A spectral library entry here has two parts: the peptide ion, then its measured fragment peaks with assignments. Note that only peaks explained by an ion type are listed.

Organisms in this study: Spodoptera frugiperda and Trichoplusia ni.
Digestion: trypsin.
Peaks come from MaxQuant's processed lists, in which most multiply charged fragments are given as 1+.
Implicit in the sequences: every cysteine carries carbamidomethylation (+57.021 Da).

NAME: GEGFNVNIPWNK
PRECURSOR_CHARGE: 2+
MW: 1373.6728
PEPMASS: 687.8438
mass  Height  annotation
120.081  9.22  F immonium
129.102  3.77  y1-H2O
130.086  1.11  y1-NH3
147.113  5.31  y1
159.077  6.67  a2
177.102  7.58  int. GF-CO
186.123  1.32  int. NV-CO
187.071  10.90  b2
205.097  1.25  int. GF
214.119  3.13  int. NV
228.133  1.03  int. NI
243.145  1.26  y2-H2O
244.093  9.20  b3
244.128  2.51  y2-NH3
256.145  4.39  int. PW-CO
261.156  18.75  y2
262.119  2.79  int. FN
284.139  8.46  int. PW
319.141  4.55  int. GFN
328.164  1.46  int. NVN
398.183  7.71  int. PWN
441.247  1.35  int. NVNI
447.235  7.03  y3
488.175  5.51  b5-NH3
526.278  3.05  y4-H2O
527.265  6.06  y4-NH3
544.289  100.00  y4
587.248  4.60  b6-NH3
604.273  2.92  b6
657.375  8.73  y5
701.293  1.01  b7-NH3
771.412  18.24  y6
814.375  4.64  b8-NH3
831.404  3.22  b8
870.482  13.51  y7
967.498  2.64  y8-NH3
984.530  18.21  y8
1131.587  1.86  y9
1188.616  5.78  y10
Confidence in the match: 0.99

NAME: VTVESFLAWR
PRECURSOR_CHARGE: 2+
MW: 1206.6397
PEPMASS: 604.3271
mass  Height  annotation
120.080  3.25  F immonium
173.129  35.06  a2
175.119  6.64  y1
183.113  38.40  b2-H2O
201.123  39.70  b2
229.119  8.56  int. VE
282.181  19.80  b3-H2O
361.198  7.12  y2
432.235  15.67  y3
545.319  16.26  y4
692.385  20.53  y5
779.421  78.66  y6
890.453  12.66  y7-H2O
908.463  100.00  y7
1007.531  90.58  y8
1108.582  26.56  y9
Confidence in the match: 0.99

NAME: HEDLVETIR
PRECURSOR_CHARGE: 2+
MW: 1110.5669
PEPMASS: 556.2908
mass  Height  annotation
110.072  100.00  H immonium
158.092  2.91  y1-NH3
175.119  16.25  y1
187.144  2.46  int. TI-CO
201.123  2.06  int. DL-CO
215.139  2.03  int. TI
229.118  2.73  int. DL
239.114  18.23  a2
245.077  1.57  int. ED
249.098  10.06  b2-H2O
267.109  21.88  b2
271.176  2.79  y2-NH3
288.203  2.10  y2
328.187  1.61  int. DLV
330.165  1.12  int. VET
358.161  2.26  int. EDL
364.125  6.34  b3-H2O
372.224  2.38  y3-NH3
382.135  7.46  b3
389.250  7.84  y3
457.230  1.87  int. EDLV
467.225  1.90  a4
495.220  3.34  b4
501.268  1.67  y4-NH3
518.294  5.23  y4
594.288  2.47  b5
617.362  7.45  y5
723.329  1.69  b6
730.445  20.94  y6
806.368  1.58  b7-H2O
828.448  1.93  y7-NH3
845.472  33.86  y7
956.503  4.68  y8-H2O
974.515  37.26  y8
1111.576  13.01  precursor
Confidence in the match: 0.99